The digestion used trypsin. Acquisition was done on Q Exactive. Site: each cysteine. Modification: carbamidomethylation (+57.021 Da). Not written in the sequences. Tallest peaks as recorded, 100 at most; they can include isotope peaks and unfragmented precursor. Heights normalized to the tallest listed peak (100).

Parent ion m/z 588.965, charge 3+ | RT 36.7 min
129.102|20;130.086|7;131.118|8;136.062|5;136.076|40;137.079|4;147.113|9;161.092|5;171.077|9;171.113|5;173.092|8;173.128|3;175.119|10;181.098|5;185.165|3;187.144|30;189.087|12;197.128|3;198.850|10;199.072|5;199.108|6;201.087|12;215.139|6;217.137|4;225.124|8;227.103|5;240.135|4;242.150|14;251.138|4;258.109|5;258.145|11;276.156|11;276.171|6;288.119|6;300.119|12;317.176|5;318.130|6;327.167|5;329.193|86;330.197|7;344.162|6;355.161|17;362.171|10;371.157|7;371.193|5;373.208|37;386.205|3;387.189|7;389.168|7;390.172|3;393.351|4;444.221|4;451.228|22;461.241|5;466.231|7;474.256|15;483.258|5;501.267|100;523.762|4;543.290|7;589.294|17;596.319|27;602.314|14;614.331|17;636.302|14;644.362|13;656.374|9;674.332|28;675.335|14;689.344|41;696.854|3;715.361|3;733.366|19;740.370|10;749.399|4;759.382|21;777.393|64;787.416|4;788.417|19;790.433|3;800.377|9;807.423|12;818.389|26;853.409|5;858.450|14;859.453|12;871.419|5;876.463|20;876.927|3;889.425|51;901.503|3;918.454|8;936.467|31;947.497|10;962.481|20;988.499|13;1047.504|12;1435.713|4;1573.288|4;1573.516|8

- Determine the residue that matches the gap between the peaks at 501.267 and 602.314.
  They sit 101.047 apart, and that matches threonine (T) (residue mass 101.048).

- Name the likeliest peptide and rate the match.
  #1 KTWPTYVAESTPQEK - firm, 99%

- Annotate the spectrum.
  y1-H2O	129.102
y1-NH3	130.086
Y immonium	136.076
Y immonium 13C	137.079
y1	147.113
internal ST-CO	161.092
internal ST-H2O	171.077
internal VA	171.113
internal AE-CO	173.092
internal PT-H2O	181.098
internal ST	189.087
internal PT	199.108
internal AE	201.087
y4²⁺	251.138
internal QE	258.109
y2-H2O	258.145
y2	276.156
internal AES	288.119
internal EST-H2O	300.119
internal EST	318.130
internal TPQ	327.167
internal PTY-H2O	344.162
internal PQE	355.161
internal PTY	362.171
y3-H2O	386.205
y3-NH3	387.189
internal AEST	389.168
internal AEST 13C	390.172
internal PTYV	461.241
b8²⁺	474.256
y4-H2O	483.258
y4	501.267
b5-H2O	596.319
y5	602.314
b5	614.331
y6	689.344
a6	749.399
b6-H2O	759.382
b6	777.393
y7-H2O	800.377
y7	818.389
b7-H2O	858.450
b7-H2O 13C	859.453
y8-H2O	871.419
b7	876.463
y8	889.425
b8	947.497
y9	988.499